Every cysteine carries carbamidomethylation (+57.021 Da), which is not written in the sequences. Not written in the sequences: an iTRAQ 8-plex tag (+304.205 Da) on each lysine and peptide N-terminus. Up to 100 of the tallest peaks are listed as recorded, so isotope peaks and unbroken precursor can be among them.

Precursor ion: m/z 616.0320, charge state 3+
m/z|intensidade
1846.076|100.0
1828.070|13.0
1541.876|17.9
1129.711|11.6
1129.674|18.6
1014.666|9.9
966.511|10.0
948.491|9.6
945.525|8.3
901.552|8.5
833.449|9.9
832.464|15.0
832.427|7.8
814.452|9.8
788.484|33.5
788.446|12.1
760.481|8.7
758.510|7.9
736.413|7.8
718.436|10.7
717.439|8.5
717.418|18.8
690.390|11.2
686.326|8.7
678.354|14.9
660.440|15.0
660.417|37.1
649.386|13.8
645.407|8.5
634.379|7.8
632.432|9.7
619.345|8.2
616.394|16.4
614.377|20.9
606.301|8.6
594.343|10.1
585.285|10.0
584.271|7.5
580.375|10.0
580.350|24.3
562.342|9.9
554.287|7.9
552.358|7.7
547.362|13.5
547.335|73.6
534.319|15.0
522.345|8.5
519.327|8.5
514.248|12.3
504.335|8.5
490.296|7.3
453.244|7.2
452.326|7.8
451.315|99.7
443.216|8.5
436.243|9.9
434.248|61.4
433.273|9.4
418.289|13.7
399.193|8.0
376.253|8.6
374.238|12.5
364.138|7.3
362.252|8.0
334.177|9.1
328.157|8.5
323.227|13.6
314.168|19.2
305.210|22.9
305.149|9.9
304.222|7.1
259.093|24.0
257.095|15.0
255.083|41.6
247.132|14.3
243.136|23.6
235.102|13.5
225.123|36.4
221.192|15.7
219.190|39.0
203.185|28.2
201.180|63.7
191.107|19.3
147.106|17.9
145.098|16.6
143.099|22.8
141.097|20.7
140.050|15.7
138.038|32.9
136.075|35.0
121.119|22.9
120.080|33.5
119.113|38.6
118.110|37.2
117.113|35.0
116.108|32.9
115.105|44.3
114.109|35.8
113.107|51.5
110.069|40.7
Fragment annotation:
451.315	y1 +K
580.350	y2 +E
717.418	y3 +H
832.427	y4 +D
945.525	y5 +L
434.248	b1 +E
547.335	b2 +L
660.417	b3 +I
788.484	b4 +Q
901.552	b5 +L
1014.666	b6 +L
1129.674	b7 +D
562.342	y2-H2O
814.452	y4-H2O
632.432	a3
760.481	a4
1846.076	precursor
110.069	H immonium
305.210	intact tag
113.107	tag reporter
114.109	tag reporter
115.105	tag reporter
116.108	tag reporter
117.113	tag reporter
118.110	tag reporter
119.113	tag reporter
121.119	tag reporter
Candidate sequences: {"ELIQLLDHEK": "99%"}
Modifications: only the fixed ones | Elemental formula: C69[13C]14H140N20[15N]2O24 | Matched intensity: 45% | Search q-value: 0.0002 | Precursor neutral mass: 1845.074 Da

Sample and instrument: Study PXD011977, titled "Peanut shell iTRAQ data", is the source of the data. Organism: Arachis hypogaea. The sample: run type: fraction series; material: shell; extract: high-pH reversed-phase peptide fraction; itraq channels: mixed treatment conditions. Digestion was done with trypsin. The mass spectrometer used for acquisition was TripleTOF 5600.